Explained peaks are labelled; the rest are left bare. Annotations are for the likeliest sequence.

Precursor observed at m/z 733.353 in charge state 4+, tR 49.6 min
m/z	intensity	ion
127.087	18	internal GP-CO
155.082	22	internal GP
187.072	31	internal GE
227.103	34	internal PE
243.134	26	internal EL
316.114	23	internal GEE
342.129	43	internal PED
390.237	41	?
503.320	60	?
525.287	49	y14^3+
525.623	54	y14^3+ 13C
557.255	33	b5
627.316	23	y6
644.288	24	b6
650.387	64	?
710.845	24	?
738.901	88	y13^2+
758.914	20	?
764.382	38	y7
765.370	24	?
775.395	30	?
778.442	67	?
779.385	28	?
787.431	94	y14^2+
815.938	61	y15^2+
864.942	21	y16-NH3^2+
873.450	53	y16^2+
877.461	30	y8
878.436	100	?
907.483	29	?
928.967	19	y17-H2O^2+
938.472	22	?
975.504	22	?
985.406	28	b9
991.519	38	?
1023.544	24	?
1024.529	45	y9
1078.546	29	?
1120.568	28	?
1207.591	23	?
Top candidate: IGEEQSPEDAEDGPPELLFIHGGH(+57.02)TAK
Conf.: 30%
Close rivals: IGEEQSPEDAEDGPPELLFIHGGHTAK(+57.02) (confidence 5%)
These differ only in where the modification sits.
Neutral mass: 2929.383 Da

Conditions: The sample material stems from Homo sapiens. Proteolysis was carried out with trypsin. Measured on Q Exactive (HCD).